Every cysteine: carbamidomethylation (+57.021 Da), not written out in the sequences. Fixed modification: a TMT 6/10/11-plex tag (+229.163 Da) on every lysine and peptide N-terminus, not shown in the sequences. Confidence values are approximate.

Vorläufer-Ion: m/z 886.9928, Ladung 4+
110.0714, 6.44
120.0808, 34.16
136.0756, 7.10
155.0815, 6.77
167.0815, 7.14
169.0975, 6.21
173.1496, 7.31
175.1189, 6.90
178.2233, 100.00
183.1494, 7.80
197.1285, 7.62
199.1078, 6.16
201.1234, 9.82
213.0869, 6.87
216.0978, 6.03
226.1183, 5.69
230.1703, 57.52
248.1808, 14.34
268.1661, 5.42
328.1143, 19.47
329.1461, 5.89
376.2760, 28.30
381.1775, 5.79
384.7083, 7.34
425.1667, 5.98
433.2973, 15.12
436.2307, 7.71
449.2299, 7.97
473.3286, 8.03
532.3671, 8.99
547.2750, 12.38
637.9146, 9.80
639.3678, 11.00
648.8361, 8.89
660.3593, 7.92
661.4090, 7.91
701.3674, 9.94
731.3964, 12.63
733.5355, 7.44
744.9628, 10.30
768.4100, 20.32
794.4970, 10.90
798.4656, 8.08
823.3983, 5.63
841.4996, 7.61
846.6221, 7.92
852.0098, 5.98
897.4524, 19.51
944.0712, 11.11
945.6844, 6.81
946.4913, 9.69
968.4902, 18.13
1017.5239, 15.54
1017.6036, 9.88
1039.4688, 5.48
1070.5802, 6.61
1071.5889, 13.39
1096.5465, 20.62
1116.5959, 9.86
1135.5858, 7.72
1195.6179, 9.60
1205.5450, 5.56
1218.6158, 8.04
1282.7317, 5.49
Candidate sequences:
#1 TGPPGEEAQVTSQFIADVVDNSQVIKK, probability 99%
Mods: only the fixed ones; Elemental formula: C148[13C]12H261N36[15N]3O50; Calculated monoisotopic mass: 3543.9393 Da; Error: +0.8 ppm; Intensity explained: 40%; Bonds covered: 16 of 26; From protein: Exosome complex component RRP43 (Exosc8, Q9D753); Organism: Mus musculus
Assignments: 376.2760 is y1; 733.5355 is y2; 846.6221 is y3; 945.6844 is y4; 637.9146 is y7^2+; 744.9628 is y9^2+; 794.4970 is y10^2+; 852.0098 is y11^2+; 944.0712 is y13^2+; 1017.6036 is y14^2+; 639.3678 is b5; 768.4100 is b6; 897.4524 is b7; 968.4902 is b8; 1096.5465 is b9; 1195.6179 is b10; 329.1461 is internal EAQ; 381.1775 is internal PPGE; 120.0808 is imm F; 230.1703 is intact tag

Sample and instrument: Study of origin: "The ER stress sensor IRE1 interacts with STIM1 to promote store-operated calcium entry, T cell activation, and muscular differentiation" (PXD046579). Source organism: Mus musculus. Sample conditions: strain: mouse embryonic fibroblasts; material: cells; medium: 25 mM glucose medium; extract: Fe-NTA phosphopeptide enrichment; mixed genotypes: IRE1 knockout and IRE1 knockout with IRE1-HA re-expression. Proteins were subjected to digestion with trypsin. Fragmentation by HCD; spectra measured on Orbitrap Fusion Lumos.